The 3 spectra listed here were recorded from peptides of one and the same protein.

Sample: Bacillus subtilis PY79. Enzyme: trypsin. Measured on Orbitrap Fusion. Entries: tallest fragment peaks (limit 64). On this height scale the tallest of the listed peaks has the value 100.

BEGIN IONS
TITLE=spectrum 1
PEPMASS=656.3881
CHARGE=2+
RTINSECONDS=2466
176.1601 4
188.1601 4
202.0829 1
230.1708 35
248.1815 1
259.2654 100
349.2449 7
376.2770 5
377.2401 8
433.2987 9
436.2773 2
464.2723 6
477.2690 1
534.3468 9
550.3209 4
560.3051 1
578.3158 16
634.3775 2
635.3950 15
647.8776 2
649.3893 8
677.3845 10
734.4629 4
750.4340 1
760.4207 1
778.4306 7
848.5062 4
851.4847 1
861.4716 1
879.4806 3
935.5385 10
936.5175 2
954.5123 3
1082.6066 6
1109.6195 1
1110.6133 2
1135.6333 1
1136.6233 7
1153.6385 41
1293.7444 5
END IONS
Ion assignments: 376.2770: y1; 433.2987: y2; 534.3468: y3; 635.3950: y4; 734.4629: y5; 848.5062: y6; 935.5385: y7; 377.2401: b1; 464.2723: b2; 578.3158: b3; 677.3845: b4; 778.4306: b5; 879.4806: b6; 560.3051: b3-H2O; 760.4207: b5-H2O; 861.4716: b6-H2O; 349.2449: a1; 436.2773: a2; 550.3209: a3; 649.3893: a4; 750.4340: a5; 851.4847: a6; 647.8776: p-NH3++; 230.1708: cleaved tag
Peptide call: [TMT6plex]-FSNVTTGK[TMT6plex]
Confidence: 0.99

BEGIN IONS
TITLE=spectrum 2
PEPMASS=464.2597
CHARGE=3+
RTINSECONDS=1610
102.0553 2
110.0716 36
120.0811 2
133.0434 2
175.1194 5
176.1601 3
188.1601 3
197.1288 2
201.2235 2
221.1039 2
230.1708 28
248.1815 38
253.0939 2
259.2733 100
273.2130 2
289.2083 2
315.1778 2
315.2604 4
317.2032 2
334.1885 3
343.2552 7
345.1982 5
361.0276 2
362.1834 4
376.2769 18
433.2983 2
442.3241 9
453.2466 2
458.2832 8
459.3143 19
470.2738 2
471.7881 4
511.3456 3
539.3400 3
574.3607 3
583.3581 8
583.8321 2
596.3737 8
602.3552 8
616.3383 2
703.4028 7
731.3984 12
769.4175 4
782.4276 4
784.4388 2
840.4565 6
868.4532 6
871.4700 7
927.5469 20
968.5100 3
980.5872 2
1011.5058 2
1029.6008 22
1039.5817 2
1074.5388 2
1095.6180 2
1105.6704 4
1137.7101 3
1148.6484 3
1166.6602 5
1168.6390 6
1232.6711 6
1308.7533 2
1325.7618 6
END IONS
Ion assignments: 376.2769: y1; 343.2552: b1; 442.3241: b2; 602.3552: b3; 731.3984: b4; 868.4532: b5; 459.3143: y2-CH4SO; 596.3737: y3-CH4SO; 315.2604: a1; 574.3607: a3; 703.4028: a4; 840.4565: a5; 102.0553: Imm-E; 110.0716: Imm-H; 133.0434: Imm-C(cam); 230.1708: cleaved tag
Peptide call: [TMT6plex]-LVC[Carbamidomethyl]EHM[Oxidation]K[TMT6plex]
Confidence: 0.99

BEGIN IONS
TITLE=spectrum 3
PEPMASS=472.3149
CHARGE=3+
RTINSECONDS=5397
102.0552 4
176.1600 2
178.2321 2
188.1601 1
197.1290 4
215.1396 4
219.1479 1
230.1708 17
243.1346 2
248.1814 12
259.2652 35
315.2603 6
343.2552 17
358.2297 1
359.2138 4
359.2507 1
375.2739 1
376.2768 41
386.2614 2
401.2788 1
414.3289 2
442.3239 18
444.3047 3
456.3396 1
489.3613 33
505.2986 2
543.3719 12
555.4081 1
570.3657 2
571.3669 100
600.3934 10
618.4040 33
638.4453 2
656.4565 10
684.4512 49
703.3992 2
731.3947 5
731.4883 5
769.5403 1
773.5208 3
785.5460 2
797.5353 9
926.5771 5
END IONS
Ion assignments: 376.2768: y1; 489.3613: y2; 618.4040: y3; 731.4883: y4; 343.2552: b1; 442.3239: b2; 571.3669: b3; 684.4512: b4; 797.5353: b5; 926.5771: b6; 359.2507: y1-NH3; 600.3934: y3-H2O; 315.2603: a1; 414.3289: a2; 543.3719: a3; 656.4565: a4; 769.5403: a5; 215.1396: internal EI-CO; 243.1346: internal EI; 102.0552: Imm-E; 230.1708: cleaved tag
Peptide call: [TMT6plex]-LVEIIELK[TMT6plex]
Confidence: 0.99

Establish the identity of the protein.
CTP synthase (pyrG, P13242).

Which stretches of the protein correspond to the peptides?
FSNVTTGK (86-93), LVCEHMK (260-266), LVEIIELK (489-496).

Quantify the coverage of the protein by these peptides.
The sequence coverage is 23 of 535 residues, equal to 4%.